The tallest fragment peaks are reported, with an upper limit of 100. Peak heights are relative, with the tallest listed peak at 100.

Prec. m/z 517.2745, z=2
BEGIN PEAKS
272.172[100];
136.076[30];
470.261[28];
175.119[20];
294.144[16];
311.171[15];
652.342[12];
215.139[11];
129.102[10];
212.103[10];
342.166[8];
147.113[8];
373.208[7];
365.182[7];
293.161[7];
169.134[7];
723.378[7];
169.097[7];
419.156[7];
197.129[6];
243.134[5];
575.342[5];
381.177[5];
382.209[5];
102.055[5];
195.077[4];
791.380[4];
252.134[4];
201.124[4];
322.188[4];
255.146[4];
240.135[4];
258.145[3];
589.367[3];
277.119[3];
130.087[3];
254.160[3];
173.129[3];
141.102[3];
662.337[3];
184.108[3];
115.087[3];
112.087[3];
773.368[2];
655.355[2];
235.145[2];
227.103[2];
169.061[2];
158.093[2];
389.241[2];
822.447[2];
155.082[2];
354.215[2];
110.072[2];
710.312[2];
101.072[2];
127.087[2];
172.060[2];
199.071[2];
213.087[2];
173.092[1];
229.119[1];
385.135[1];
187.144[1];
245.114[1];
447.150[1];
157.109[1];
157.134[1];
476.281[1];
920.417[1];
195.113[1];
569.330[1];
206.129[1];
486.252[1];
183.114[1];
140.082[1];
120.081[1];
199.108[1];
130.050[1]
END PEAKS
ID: NPVAPAPDPR
Estimated confidence: 0.99
Competing matches: none
PTMs: none
Chemical formula: C45H72N14O14
Theoretical neutral mass: 1032.5352 Da
Precursor mass error: -0.8 ppm
Share of listed intensity explained: 55%
Backbone bonds with an ion: 5 of 9
Protein: Small subunit processome component 20 homolog (UTP20, O75691)
Precursor neutral mass: 1032.534 Da
Matched peaks:
y2 272.172
y1 175.119
b3-NH3 294.144
b3 311.171
y6 652.342
b2 212.103
b4-NH3 365.182
b3-H2O 293.161
PV-CO internal 169.134
y7 723.378
AP internal 169.097
PV internal 197.129
PAPD internal 381.177
b4 382.209
b2-NH3 195.077
y2-NH3 255.146
APA internal 240.135
y2-H2O 254.160
AP-CO internal 141.102
a2 184.108
R-NH3 immonium 112.087
y1-NH3 158.093
y8 822.447
a4 354.215
PD internal 213.087
y1-H2O 157.109

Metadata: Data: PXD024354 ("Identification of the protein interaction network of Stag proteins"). Sample source (organism): Homo sapiens. Experimental condition: strain: HCT116 RAD21-mAID-mClover OsTIR1; material: chromatin-bound protein immunoprecipitate. The enzyme used for digestion was trypsin. Data were collected on Q Exactive. Processing: isotope clusters collapsed and converted to charge 1; other peaks left as measured.